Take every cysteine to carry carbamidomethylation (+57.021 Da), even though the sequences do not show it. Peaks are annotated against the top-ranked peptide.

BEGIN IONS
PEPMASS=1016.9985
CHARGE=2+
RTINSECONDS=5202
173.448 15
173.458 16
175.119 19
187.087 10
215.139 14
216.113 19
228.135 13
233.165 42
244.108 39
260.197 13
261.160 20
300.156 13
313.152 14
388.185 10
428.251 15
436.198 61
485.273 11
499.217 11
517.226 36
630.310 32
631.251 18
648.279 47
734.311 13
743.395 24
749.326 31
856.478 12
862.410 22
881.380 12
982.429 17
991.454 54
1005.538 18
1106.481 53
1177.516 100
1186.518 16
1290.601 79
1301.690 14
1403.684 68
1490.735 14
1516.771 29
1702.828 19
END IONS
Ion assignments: {"175.119": "y1 +R", "436.198": "y3 +TC", "648.279": "y5 +PD", "749.326": "y6 +T", "862.410": "y7 +I", "991.454": "y8 +E", "1106.481": "y9 +D", "1177.516": "y10 +A", "1290.601": "y11 +L", "1403.684": "y12 +L", "1516.771": "y13 +I", "1702.828": "y15 +GE", "388.185": "b4", "517.226": "b5 +E", "630.310": "b6 +I", "743.395": "b7 +L", "856.478": "b8 +L", "631.251": "y5-NH3", "313.152": "b3-H2O", "499.217": "b5-H2O", "215.139": "internal IT", "300.156": "internal GEI", "428.251": "internal KGEI"}
Interpretation: N(+0.98)SKGEILLADEITPDTCR (prob. 0.95)
Modified residues: deamidation on N1; Monoisotopic mass: 2031.9783 Da; Precursor mass error: +2.0 ppm; Intensity explained: 72%; From protein: Phosphoribosylaminoimidazole-succinocarboxamide synthase (purC, Q8REV1); Residues: 183-200; Stretches of unproven order: N1-K3, P14-D15, T16-C17

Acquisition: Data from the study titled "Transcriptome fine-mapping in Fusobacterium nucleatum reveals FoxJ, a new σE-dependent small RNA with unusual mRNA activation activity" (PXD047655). Source species: Fusobacterium nucleatum subsp. nucleatum ATCC 23726. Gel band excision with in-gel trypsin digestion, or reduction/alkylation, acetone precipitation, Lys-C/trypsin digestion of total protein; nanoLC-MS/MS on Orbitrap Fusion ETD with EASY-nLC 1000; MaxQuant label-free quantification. Recorded for this sample: strain: ATCC 23726; material: cells; genome: NZ_CP028109.1. enzyme=trypsin. Tandem mass spectra were obtained on Orbitrap Fusion by means of HCD fragmentation.